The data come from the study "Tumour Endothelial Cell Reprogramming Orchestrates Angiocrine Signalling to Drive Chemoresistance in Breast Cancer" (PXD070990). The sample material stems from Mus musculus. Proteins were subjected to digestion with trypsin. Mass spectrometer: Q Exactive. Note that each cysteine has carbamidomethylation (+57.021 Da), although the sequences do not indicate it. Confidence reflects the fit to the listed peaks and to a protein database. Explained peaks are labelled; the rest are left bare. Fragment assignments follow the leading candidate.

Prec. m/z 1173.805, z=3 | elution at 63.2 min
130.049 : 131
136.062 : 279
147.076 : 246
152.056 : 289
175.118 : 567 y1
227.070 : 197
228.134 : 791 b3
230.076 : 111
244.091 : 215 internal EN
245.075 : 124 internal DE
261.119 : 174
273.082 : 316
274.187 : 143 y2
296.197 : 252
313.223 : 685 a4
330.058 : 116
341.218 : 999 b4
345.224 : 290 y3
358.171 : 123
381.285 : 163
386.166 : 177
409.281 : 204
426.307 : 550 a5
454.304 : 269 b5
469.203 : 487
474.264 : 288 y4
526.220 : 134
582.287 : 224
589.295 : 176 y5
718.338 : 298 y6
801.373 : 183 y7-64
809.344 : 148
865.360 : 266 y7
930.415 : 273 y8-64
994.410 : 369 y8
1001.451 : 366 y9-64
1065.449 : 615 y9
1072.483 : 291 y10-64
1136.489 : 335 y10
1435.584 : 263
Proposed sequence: LGGLLPAGGENGPEAT[+79.9663]DVS[+79.9663]DEDEAAEM[+15.9949]EDEAVR
Chance of being right: 0.90
Modifications: phosphorylation on T16, phosphorylation on S19 and oxidation on M27 | Cleavages seen: 13 of 32 | Source protein: 1-phosphatidylinositol 4,5-bisphosphate phosphodiesterase delta-1 (Plcd1, Q8R3B1) | Position in protein: 442-474 | Protein's organism: Mus musculus | Neutral mass: 3518.393 Da